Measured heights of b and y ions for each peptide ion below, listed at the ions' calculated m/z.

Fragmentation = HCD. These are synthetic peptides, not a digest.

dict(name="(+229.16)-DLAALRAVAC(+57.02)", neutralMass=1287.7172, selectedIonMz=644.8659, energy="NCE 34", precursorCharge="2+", msms=[(179.048, 63, "y1"), (250.086, 54, "y2"), (345.197, 100, "b1"), (349.154, 4, "y3"), (420.191, 3, "y4"), (435.274, 61, "b6++"), (458.281, 33, "b2"), (470.793, 25, "b7++"), (520.327, 53, "b8++"), (529.318, 39, "b3"), (555.845, 84, "b9++"), (576.292, 8, "y5"), (600.355, 70, "b4"), (689.376, 12, "y6"), (713.440, 27, "b5"), (760.413, 18, "y7"), (831.451, 27, "y8"), (869.541, 2, "b6"), (944.535, 60, "y9"), (1039.646, 3, "b8"), (1110.683, 3, "b9")])

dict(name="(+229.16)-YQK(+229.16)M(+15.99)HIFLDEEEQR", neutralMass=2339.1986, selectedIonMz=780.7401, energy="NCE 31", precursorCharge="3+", msms=[(175.119, 43, "y1"), (303.178, 73, "y2"), (393.234, 16, "b1"), (432.220, 20, "y3"), (439.779, 21, "b3++"), (513.296, 10, "b4++"), (521.292, 9, "b2"), (561.263, 22, "y4"), (581.826, 57, "b5++"), (638.368, 62, "b6++"), (690.305, 67, "y5"), (711.902, 22, "b7++"), (768.444, 14, "b8++"), (805.332, 22, "y6"), (825.958, 49, "b9++"), (890.479, 14, "b10++"), (910.464, 6, "y12++"), (918.416, 27, "y7"), (955.000, 18, "b11++"), (974.493, 8, "y13++"), (1019.521, 29, "b12++"), (1065.485, 100, "y8"), (1083.551, 17, "b13++"), (1178.569, 30, "y9"), (1315.628, 15, "y10")])

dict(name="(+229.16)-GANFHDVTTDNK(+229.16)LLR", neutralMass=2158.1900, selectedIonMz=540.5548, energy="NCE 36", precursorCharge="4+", msms=[(120.081, 27, "immonium F"), (175.119, 25, "y1"), (287.192, 2, "b1"), (288.203, 2, "y2"), (358.229, 9, "b2"), (378.703, 17, "b5++"), (379.776, 2, "y4++"), (401.287, 2, "y3"), (436.217, 90, "b6++"), (436.798, 44, "y5++"), (472.272, 68, "b3"), (485.751, 10, "b7++"), (494.311, 4, "y6++"), (514.293, 19, "y11+++"), (544.835, 12, "y7++"), (563.316, 1, "y12+++"), (586.977, 9, "b12+++"), (595.359, 48, "y8++"), (619.340, 82, "b4"), (624.672, 3, "b13+++"), (625.009, 3, "y14+++"), (644.312, 4, "b10++"), (644.893, 59, "y9++"), (662.367, 3, "b14+++"), (702.406, 100, "y10++"), (756.399, 1, "b5"), (770.936, 13, "y11++"), (844.470, 1, "y12++"), (871.426, 1, "b6"), (872.588, 1, "y5"), (987.615, 1, "y6"), (1088.662, 2, "y7"), (1189.710, 2, "y8")])

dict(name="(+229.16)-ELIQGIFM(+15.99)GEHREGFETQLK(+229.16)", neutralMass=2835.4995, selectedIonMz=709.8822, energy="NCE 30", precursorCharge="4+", msms=[(309.213, 2, "y3++"), (359.213, 4, "b1"), (359.737, 5, "y4++"), (376.276, 70, "y1"), (472.297, 17, "b2"), (489.360, 69, "y2"), (491.939, 3, "y10+++"), (553.960, 3, "y12+++"), (585.381, 35, "b3"), (602.972, 10, "y13+++"), (614.984, 4, "b14+++"), (617.418, 26, "y3"), (651.995, 24, "y14+++"), (664.007, 6, "b15+++"), (668.875, 13, "y9++"), (707.021, 31, "b16+++"), (708.696, 8, "y16+++"), (713.440, 23, "b4"), (718.466, 21, "y4"), (737.404, 29, "y10++"), (740.703, 18, "b17+++"), (770.461, 100, "b5"), (783.390, 29, "b18+++"), (801.925, 8, "y11++"), (821.084, 9, "b19+++"), (830.436, 62, "y12++"), (847.509, 7, "y5"), (883.545, 51, "b6"), (903.954, 42, "y13++"), (921.972, 7, "b14++"), (977.488, 66, "y14++"), (995.506, 8, "b15++"), (1030.613, 15, "b7"), (1060.028, 13, "b16++"), (1062.541, 9, "y16++"), (1110.552, 6, "b17++")])

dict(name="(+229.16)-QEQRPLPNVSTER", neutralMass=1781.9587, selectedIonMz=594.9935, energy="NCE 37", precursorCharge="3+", msms=[(175.119, 88, "y1"), (358.229, 29, "b1"), (386.219, 53, "b4++"), (401.706, 18, "y7++"), (487.271, 65, "b2"), (491.288, 24, "b6++"), (492.241, 18, "y4"), (591.310, 12, "y5"), (596.835, 53, "b8++"), (615.330, 18, "b3"), (646.370, 18, "b9++"), (648.855, 65, "y11++"), (689.886, 29, "b10++"), (705.353, 24, "y6"), (713.376, 12, "y12++"), (740.409, 18, "b11++"), (802.405, 100, "y7"), (804.931, 47, "b12++"), (915.489, 6, "y8"), (1012.542, 71, "y9")])

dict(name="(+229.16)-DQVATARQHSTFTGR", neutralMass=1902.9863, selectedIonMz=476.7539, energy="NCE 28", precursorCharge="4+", msms=[(175.119, 28, "y1"), (232.140, 7, "y2"), (333.188, 24, "y3"), (345.197, 17, "b1"), (412.893, 13, "b9+++"), (421.218, 3, "y11+++"), (441.904, 11, "b10+++"), (444.897, 3, "y12+++"), (473.256, 100, "b2"), (480.257, 42, "y4"), (486.277, 14, "b7++"), (545.281, 4, "y9++"), (550.307, 37, "b8++"), (572.324, 39, "b3"), (580.800, 18, "y10++"), (581.304, 41, "y5"), (618.836, 39, "b9++"), (631.323, 79, "y11++"), (643.361, 10, "b4"), (666.842, 62, "y12++"), (668.336, 21, "y6"), (716.376, 4, "y13++"), (780.406, 3, "y14++"), (805.395, 3, "y7"), (933.454, 1, "y8")])

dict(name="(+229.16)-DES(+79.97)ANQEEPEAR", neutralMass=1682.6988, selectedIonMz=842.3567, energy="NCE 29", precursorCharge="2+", msms=[(175.119, 28, "y1"), (246.156, 77, "y2"), (345.197, 42, "b1"), (472.251, 100, "y4"), (474.240, 24, "b2"), (601.294, 39, "y5"), (641.238, 3, "b3"), (730.337, 11, "y6"), (826.318, 12, "b5"), (858.395, 13, "y7"), (954.377, 9, "b6"), (972.438, 12, "y8"), (1043.475, 41, "y9"), (1083.419, 17, "b7"), (1210.474, 4, "y10"), (1212.462, 33, "b8"), (1339.516, 6, "y11"), (1438.557, 8, "b10"), (1509.594, 5, "b11")])

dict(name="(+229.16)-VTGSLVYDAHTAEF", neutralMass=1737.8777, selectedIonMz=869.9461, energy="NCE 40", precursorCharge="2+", msms=[(166.086, 2, "y1"), (329.239, 36, "b1"), (430.286, 16, "b2"), (487.308, 13, "b3"), (574.340, 61, "b4"), (604.273, 2, "y5"), (636.843, 4, "b10++"), (687.424, 100, "b5"), (786.492, 71, "b6"), (949.556, 10, "b7"), (1064.583, 74, "b8"), (1135.620, 28, "b9")])

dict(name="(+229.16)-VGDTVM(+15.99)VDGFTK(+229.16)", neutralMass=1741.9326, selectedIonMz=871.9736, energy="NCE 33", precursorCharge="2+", msms=[(329.239, 36, "b1"), (376.276, 36, "y1"), (386.260, 9, "b2"), (477.323, 21, "y2"), (501.287, 100, "b3"), (602.335, 18, "b4"), (624.392, 4, "y3"), (681.413, 84, "y4"), (701.403, 23, "b5"), (796.440, 18, "y5"), (848.439, 6, "b6"), (895.509, 9, "y6"), (947.507, 3, "b7"), (1042.544, 3, "y7"), (1062.534, 10, "b8"), (1119.555, 1, "b9"), (1141.612, 1, "y8"), (1242.660, 6, "y9"), (1266.624, 1, "b10"), (1367.671, 1, "b11"), (1414.708, 3, "y11")])

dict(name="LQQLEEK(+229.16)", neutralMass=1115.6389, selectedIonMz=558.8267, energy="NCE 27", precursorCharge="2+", msms=[(242.150, 100, "b2"), (370.208, 65, "b3"), (376.276, 47, "y1"), (438.255, 33, "y5++"), (483.293, 13, "b4"), (502.285, 10, "y6++"), (505.318, 66, "y2"), (612.335, 7, "b5"), (634.361, 92, "y3"), (741.378, 3, "b6"), (747.445, 72, "y4"), (875.504, 85, "y5")])

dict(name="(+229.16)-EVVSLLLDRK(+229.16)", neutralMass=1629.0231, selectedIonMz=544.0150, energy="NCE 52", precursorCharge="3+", msms=[(266.692, 20, "y2++"), (359.213, 100, "b1"), (376.276, 41, "y1"), (458.281, 91, "b2"), (532.377, 11, "y2"), (537.348, 2, "y7++"), (557.350, 59, "b3"), (586.882, 2, "y8++"), (644.382, 76, "b4"), (647.404, 3, "y3"), (757.466, 16, "b5"), (760.488, 2, "y4"), (870.550, 4, "b6"), (873.572, 2, "y5"), (1073.688, 3, "y7"), (1098.661, 2, "b8"), (1172.756, 3, "y8")])

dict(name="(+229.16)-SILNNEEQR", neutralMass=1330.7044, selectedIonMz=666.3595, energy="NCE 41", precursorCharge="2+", msms=[(175.119, 100, "y1"), (303.178, 68, "y2"), (317.202, 90, "b1"), (430.286, 85, "b2"), (432.220, 31, "y3"), (543.370, 58, "b3"), (561.263, 10, "y4"), (657.413, 62, "b4"), (675.306, 15, "y5"), (771.456, 39, "b5"), (789.349, 21, "y6"), (900.499, 28, "b6"), (902.433, 30, "y7"), (1015.517, 17, "y8"), (1029.541, 16, "b7")])

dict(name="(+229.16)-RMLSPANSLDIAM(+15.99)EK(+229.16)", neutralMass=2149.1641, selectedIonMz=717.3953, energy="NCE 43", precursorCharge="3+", msms=[(193.639, 7, "b1++"), (259.160, 3, "b2++"), (315.702, 4, "b3++"), (326.681, 2, "y3++"), (359.218, 15, "b4++"), (376.276, 78, "y1"), (386.271, 15, "b1"), (407.744, 11, "b5++"), (443.263, 30, "b6++"), (500.284, 100, "b7++"), (505.318, 55, "y2"), (517.312, 6, "b2"), (543.800, 44, "b8++"), (600.342, 7, "b9++"), (630.396, 8, "b3"), (652.354, 6, "y3"), (657.856, 94, "b10++"), (714.398, 2, "b11++"), (717.428, 18, "b4"), (723.391, 9, "y4"), (814.481, 2, "b5"), (836.475, 2, "y5"), (885.518, 12, "b6"), (951.502, 2, "y6"), (999.561, 12, "b7"), (1086.593, 6, "b8"), (1314.704, 11, "b10")])

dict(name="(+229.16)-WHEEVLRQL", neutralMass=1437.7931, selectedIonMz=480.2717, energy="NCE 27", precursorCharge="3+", msms=[(132.102, 3, "y1"), (260.160, 2, "y2"), (265.176, 1, "y4++"), (277.158, 58, "b2++"), (314.711, 3, "y5++"), (341.679, 77, "b3++"), (406.200, 100, "b4++"), (416.262, 27, "y3"), (443.753, 3, "y7++"), (455.735, 30, "b5++"), (512.283, 7, "y8++"), (529.346, 48, "y4"), (553.308, 46, "b2"), (590.327, 7, "b7++"), (628.414, 37, "y5"), (654.357, 5, "b8++"), (682.351, 4, "b3"), (757.457, 33, "y6"), (811.394, 3, "b4"), (886.499, 14, "y7")])